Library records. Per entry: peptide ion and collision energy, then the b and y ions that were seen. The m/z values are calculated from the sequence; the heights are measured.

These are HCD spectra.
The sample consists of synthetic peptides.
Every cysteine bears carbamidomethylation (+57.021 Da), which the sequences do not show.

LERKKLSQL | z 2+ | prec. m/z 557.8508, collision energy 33
132.102 = 2 y1
243.134 = 22 b2
260.160 = 13 y2
328.216 = 4 b5^2+
347.193 = 8 y3
384.758 = 12 b6^2+
399.235 = 8 b3
428.274 = 19 b7^2+
436.787 = 35 y7^2+
492.303 = 78 b8^2+
501.309 = 100 y8^2+
527.330 = 13 b4
588.372 = 6 y5
655.425 = 31 b5
716.466 = 4 y6
768.509 = 37 b6
855.541 = 19 b7
872.568 = 5 y7
983.600 = 4 b8
1001.610 = 8 y8

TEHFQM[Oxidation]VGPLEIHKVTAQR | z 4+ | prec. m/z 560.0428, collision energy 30
175.119 = 3 y1
231.098 = 2 b2
322.145 = 8 b5^2+
351.716 = 2 y6^2+
368.156 = 4 b3
374.215 = 3 y3
395.663 = 28 b6^2+
420.246 = 6 y7^2+
431.254 = 18 y11^3+
445.197 = 5 b7^2+
450.261 = 9 y12^3+
473.708 = 6 b8^2+
475.262 = 9 y4
476.788 = 8 y8^2+
515.225 = 3 b4
522.234 = 1 b9^2+
532.296 = 4 y14^3+
541.309 = 9 y9^2+
555.280 = 2 b14^3+
574.331 = 12 y5
597.851 = 13 y10^2+
643.283 = 17 b5
646.378 = 100 y11^2+
669.691 = 3 y17^3+
674.888 = 97 y12^2+
702.426 = 11 y6
724.423 = 18 y13^2+
790.319 = 21 b6
797.940 = 4 y14^2+
839.485 = 12 y7
889.387 = 3 b7
946.409 = 3 b8
952.569 = 3 y8
1081.611 = 1 y9

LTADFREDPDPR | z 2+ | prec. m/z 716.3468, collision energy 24
175.119 = 1 y1
272.172 = 100 y2
484.251 = 13 y4
516.249 = 2 y8^2+
833.415 = 1 b7
948.442 = 24 b8
1160.522 = 76 b10

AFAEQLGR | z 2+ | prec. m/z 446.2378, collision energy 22
175.119 = 1 y1
219.113 = 57 b2
232.140 = 10 y2
237.145 = 1 y4^2+
290.150 = 13 b3
301.666 = 1 y5^2+
337.185 = 11 y6^2+
345.224 = 9 y3
410.719 = 19 y7^2+
419.193 = 4 b4
473.283 = 19 y4
547.251 = 1 b5
602.326 = 28 y5
660.335 = 2 b6
673.363 = 100 y6
717.357 = 1 b7
820.431 = 2 y7